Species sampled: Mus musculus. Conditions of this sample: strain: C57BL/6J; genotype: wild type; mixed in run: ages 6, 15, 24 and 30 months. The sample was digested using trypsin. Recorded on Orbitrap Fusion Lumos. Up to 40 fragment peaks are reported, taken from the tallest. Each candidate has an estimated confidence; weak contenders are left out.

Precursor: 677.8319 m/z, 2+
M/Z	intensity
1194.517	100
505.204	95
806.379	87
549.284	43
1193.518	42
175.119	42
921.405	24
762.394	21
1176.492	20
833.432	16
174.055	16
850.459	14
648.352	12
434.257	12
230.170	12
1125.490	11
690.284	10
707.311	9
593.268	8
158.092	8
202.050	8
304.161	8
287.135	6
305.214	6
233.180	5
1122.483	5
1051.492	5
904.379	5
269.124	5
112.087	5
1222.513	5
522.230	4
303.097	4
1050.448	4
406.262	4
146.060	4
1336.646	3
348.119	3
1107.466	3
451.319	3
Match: (tmtpro)-EDVNAW(diox)ER
How sure: 90%
Mods: a TMTpro tag on the N-terminus and dioxidation on W6
Formula: C51[13C]7H88N14[15N]2O21
Monoisotopic mass: 1353.6485 Da
Precursor mass error: +0.5 ppm
Source protein: Alpha-aminoadipic semialdehyde synthase, mitochondrial (Aass, Q99K67)
Organism: Mus musculus
Observed mass: 1353.649 Da
Annotated peaks: {"175.119": "y1", "304.161": "y2", "522.230": "y3", "593.268": "y4", "707.311": "y5", "806.379": "y6", "921.405": "y7", "434.257": "b1", "549.284": "b2", "648.352": "b3", "762.394": "b4", "833.432": "b5", "1051.492": "b6", "158.092": "y1-NH3", "287.135": "y2-NH3", "505.204": "y3-NH3", "690.284": "y5-NH3", "904.379": "y7-NH3", "406.262": "a1", "348.119": "int. W(diox)E", "112.087": "imm. R-NH3", "305.214": "whole tag"}